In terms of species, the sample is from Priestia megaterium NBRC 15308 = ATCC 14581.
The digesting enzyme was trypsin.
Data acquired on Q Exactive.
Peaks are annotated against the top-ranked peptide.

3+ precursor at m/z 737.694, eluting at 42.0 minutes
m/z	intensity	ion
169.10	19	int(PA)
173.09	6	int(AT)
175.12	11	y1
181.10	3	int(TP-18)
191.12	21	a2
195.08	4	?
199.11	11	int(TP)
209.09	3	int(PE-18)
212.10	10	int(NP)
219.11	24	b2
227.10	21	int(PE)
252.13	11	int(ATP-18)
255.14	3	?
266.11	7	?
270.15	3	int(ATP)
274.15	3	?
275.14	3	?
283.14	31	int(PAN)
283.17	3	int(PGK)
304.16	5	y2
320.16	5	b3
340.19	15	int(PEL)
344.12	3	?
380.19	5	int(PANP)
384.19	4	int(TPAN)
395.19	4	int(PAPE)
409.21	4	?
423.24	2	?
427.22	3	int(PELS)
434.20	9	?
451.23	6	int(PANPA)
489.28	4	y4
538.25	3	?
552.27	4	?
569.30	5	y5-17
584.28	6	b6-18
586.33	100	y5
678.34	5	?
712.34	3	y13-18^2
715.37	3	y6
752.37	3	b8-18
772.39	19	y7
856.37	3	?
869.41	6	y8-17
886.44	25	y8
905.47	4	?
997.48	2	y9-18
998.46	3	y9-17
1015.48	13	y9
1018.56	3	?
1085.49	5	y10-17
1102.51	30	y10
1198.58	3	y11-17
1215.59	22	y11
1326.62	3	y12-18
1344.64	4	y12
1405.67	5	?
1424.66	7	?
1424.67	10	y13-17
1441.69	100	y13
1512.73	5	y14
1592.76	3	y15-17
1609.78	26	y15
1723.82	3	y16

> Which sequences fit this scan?
1. FATPANPAPELSENGEPGKER (near certain, 99%)
Further peaks fit a co-eluting peptide: NGGDIINISSTAGQK (2+), giving b4 at 344.12 | y7 at 678.34 | y9 at 905.47 | y10 at 1018.56